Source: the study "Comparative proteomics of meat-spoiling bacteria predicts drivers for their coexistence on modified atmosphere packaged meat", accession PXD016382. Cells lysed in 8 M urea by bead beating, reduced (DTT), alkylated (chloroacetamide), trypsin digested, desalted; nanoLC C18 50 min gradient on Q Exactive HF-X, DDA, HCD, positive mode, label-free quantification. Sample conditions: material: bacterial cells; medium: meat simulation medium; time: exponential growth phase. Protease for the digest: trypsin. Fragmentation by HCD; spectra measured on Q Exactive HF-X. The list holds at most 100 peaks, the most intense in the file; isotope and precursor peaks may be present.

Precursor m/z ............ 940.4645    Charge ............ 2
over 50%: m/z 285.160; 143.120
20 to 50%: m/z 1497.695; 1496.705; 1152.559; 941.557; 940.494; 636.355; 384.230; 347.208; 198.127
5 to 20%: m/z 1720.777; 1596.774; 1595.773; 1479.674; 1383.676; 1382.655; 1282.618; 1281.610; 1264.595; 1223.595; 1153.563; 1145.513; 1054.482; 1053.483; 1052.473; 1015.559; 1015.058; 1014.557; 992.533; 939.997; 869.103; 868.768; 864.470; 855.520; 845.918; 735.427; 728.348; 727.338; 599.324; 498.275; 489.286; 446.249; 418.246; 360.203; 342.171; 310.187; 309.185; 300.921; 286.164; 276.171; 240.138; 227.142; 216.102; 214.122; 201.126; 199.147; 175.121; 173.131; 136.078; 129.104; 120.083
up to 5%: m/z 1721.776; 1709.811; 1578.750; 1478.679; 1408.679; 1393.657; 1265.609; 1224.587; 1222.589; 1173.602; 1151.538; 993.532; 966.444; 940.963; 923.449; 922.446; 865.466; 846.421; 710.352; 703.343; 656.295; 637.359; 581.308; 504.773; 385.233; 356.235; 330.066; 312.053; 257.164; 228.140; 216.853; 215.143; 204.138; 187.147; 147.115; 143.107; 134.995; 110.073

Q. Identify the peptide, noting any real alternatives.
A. [+57.0215]-INVNTEC[+57.0215]QEVFAAATR, highly likely, 85%; or something else, less likely, 15%

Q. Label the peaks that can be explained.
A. b2 = 285.160, a1 = 143.120, b3 = 384.230, y13 = 1496.705, y10 = 1152.559, y6 = 636.355, y3 = 347.208, y12 = 1382.655, y11 = 1281.610, y5 = 489.286, y14 = 1595.773, y4 = 418.246, y10+i = 1153.563, y9 = 992.533, y1 = 175.121, y7 = 735.427, y14+i = 1596.774, y8 = 864.470, y2 = 276.171, b4 = 498.275, y13-NH3 = 1479.674, y11+i = 1282.618, Imm-F = 120.083, y11-NH3 = 1264.595, b2+i = 286.164, b9 = 1145.513, b5 = 599.324, NV internal = 214.122, NT internal = 216.102, y15 = 1709.811, a3 = 356.235, b5-H2O = 581.308, a2 = 257.164, y6+i = 637.359, y9+i = 993.532, y14-NH3 = 1578.750, b6-H2O = 710.352, b3+i = 385.233, y13-H2O = 1478.679, y8+i = 865.466, y11-NH3+i = 1265.609

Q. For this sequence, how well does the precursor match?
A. m/z calculated: 940.4520. Resulting error: +13.3 ppm.